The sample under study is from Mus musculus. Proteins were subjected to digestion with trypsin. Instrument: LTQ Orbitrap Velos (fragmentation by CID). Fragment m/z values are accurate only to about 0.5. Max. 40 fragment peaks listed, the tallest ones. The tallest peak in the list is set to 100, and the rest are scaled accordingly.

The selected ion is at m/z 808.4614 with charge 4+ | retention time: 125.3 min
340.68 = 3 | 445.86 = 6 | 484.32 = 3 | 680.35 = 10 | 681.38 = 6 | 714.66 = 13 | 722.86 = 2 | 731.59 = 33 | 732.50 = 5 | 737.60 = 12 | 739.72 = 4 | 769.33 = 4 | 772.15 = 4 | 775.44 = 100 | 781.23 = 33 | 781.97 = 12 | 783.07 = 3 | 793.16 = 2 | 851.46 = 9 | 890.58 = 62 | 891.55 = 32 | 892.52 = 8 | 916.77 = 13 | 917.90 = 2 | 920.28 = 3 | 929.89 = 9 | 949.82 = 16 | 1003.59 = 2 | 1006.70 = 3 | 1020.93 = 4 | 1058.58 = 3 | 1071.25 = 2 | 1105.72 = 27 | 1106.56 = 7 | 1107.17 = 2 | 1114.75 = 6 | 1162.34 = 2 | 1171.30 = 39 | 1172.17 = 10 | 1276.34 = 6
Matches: {"(+229.16)-TIPGK(+229.16)VEFFSSEGSDTSIPIPVVPLR": "good"}
Error: +5.0 ppm
Intensity explained: 61%
From protein: Chondroitin sulfate synthase 1 (Chsy1, Q6ZQ11)
Matched peaks:
- y6(2+), 340.68
- y8(2+), 445.86
- y4, 484.32
- y6, 680.35
- y6 iso1, 681.38
- b9(2+), 739.72
- y7-H2O, 775.44
- y8, 890.58
- y8 iso1, 891.55
- y24(3+), 929.89
- y9, 1003.59
- b16(2+), 1071.25
- b17-H2O(2+), 1105.72
- b17(2+), 1114.75
- b18-H2O(2+), 1162.34
- b18(2+), 1171.30
- b20(2+), 1276.34